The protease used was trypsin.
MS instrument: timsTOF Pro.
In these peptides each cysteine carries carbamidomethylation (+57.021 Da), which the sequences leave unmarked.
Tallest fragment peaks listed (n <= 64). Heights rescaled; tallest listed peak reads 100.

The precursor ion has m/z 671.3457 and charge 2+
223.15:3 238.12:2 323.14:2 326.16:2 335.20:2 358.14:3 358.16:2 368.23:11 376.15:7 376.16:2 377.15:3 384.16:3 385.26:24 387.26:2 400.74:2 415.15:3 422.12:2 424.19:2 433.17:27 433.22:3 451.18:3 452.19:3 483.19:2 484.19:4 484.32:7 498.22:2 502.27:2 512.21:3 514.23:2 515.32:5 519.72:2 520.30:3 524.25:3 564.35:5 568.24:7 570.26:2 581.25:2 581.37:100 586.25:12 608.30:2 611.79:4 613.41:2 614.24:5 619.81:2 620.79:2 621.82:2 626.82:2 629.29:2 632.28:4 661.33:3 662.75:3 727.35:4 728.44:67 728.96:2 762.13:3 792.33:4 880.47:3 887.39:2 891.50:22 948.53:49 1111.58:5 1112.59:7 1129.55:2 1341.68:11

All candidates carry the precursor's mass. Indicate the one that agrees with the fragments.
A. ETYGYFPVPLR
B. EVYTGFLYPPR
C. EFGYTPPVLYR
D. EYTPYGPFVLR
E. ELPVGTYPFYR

Select A (ETYGYFPVPLR). Matched b and y ions stand at 9 for A, 0 for B, 0 for C, 1 for D and 0 for E.

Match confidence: 0.99
Assigned peaks: y3 (385.26), y4 (484.32), y5 (581.37), y6 (728.44), y7 (891.50), y8 (948.53), y9 (1111.58), b4 (451.18), b5 (614.24), y3-NH3 (368.23), y5-NH3 (564.35), b3-H2O (376.15), b4-H2O (433.17), a5 (586.25), parent (1341.68), internal YGY (384.16), y9 isotope (1112.59)